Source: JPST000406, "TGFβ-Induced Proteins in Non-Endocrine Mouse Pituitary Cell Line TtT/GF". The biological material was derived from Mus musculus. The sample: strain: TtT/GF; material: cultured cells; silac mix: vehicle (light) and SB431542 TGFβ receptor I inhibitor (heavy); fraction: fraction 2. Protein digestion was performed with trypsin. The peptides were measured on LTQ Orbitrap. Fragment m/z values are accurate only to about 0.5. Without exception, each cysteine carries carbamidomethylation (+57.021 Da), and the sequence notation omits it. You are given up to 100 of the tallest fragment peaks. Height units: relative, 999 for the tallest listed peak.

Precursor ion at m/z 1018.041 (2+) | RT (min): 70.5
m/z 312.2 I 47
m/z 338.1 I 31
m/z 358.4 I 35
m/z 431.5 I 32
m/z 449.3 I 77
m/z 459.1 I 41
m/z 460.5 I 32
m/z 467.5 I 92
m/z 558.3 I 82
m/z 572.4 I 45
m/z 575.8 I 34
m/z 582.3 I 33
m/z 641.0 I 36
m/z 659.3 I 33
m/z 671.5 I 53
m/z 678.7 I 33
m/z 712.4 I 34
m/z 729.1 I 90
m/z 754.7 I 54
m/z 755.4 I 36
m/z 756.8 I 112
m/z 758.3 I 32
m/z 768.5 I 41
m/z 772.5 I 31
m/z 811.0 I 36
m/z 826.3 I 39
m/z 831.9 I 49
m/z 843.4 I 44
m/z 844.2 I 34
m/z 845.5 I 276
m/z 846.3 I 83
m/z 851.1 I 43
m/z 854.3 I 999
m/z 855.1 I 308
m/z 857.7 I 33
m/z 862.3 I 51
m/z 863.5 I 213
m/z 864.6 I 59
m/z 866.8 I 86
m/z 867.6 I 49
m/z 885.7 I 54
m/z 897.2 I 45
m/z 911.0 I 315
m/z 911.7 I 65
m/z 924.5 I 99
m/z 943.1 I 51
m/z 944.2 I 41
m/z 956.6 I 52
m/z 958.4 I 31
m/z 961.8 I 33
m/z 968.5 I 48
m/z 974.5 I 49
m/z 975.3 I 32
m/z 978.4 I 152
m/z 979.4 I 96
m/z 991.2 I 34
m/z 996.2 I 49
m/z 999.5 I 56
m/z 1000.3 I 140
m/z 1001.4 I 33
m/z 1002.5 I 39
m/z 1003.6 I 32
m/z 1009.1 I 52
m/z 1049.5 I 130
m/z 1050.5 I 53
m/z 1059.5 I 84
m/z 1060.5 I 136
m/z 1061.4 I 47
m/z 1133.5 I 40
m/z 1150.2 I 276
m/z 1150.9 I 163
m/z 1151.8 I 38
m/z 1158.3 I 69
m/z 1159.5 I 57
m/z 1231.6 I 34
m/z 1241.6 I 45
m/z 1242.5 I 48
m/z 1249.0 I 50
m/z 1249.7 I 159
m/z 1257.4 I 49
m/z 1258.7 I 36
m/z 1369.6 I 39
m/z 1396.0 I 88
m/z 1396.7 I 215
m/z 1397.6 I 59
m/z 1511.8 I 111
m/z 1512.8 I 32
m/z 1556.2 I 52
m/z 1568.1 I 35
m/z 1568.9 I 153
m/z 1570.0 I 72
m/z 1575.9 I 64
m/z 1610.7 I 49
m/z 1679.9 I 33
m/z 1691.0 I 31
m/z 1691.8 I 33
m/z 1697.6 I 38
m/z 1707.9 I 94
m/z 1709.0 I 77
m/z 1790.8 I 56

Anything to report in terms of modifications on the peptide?
Yes, namely a heavy SILAC label on K12 and a heavy SILAC label on K18.

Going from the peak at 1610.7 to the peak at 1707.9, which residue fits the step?
The interval measures 97.2 and matches proline (P), residue mass 97.1.

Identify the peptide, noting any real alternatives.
{"ITLPVDFVTADK(+6)FDENAK(+6)": "high"}

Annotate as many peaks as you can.
y3+ at 338.1; y4+ at 467.5; y5+ at 582.3; y6+ at 729.1; y7+ at 863.5; y8+ at 978.4; y9+ at 1049.5; y10++ at 575.8; y11+ at 1249.7; y12+ at 1396.7; y13+ at 1511.8; y13++ at 756.8; y14+ at 1610.7; y15+ at 1707.9; y15++ at 854.3; y16++ at 911.0; b8+ at 885.7; b14+ at 1568.9; y4-H2O+ at 449.3; y6-NH3+ at 712.4; y10-NH3+ at 1133.5; y11-H2O+ at 1231.6; b7-H2O+ at 768.5; b9-H2O+ at 968.5; b15-H2O+ at 1679.9; a8+ at 857.7; y7-H2O+ or y15-H2O++ at 845.5; y7+ M+1 at 864.6; y8+ M+1 at 979.4; y9+ M+1 at 1050.5; y12+ M+1 at 1397.6; y13+ M+1 at 1512.8; b14+ M+1 at 1570.0; y15+ M+1 at 1709.0

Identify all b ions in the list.
b8 and b14.